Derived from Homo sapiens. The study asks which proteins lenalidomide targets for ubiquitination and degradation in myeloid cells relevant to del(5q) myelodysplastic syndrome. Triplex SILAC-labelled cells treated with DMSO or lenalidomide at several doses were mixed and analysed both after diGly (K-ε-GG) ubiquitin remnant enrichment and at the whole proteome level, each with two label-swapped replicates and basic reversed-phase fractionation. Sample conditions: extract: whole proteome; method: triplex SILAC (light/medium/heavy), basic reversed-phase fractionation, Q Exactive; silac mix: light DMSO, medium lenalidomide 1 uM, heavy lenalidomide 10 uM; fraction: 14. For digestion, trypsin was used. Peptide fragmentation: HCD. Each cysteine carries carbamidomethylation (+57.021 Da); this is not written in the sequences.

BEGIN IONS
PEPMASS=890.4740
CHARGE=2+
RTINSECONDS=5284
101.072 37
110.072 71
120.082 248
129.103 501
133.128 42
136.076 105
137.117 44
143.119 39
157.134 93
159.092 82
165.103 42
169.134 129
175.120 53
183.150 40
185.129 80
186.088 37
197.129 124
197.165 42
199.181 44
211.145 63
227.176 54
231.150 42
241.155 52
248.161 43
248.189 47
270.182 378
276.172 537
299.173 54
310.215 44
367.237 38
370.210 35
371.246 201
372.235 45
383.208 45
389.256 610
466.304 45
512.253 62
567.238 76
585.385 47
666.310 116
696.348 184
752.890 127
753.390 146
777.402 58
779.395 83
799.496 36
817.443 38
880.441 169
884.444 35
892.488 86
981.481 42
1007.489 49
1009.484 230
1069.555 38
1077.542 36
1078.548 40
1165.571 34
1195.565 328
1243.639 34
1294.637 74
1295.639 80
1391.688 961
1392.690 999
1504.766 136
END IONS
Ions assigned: y1 (175.120) | y4 (567.238) | y5 (666.310) | y6 (779.395) | y7 (880.441) | y8 (1009.484) | y9 (1195.565) | y10 (1294.637) | y11 (1391.688) | y11++ (696.348) | y12 (1504.766) | y12++ (752.890) | b2 (276.172) | b3 (389.256) | b3-H2O (371.246) | int PV-CO (169.134) | int LP-CO (183.150) | int PV (197.129) | int LP (211.145) | int LPV (310.215) | int PVW (383.208) | int PVWE (512.253) | imm. F (120.082) | imm. W (159.092) | y12++ isotope (753.390) | y10 isotope (1295.639) | y11 isotope (1392.690)
Best match: FKLPVWETIVCTMR 99%
Theoretical neutral mass: 1778.9212 Da | Error: +6.9 ppm | Organism: Homo sapiens | Measured neutral mass: 1778.933 Da | Residues whose order the peaks leave open: F1-K2, C11-M13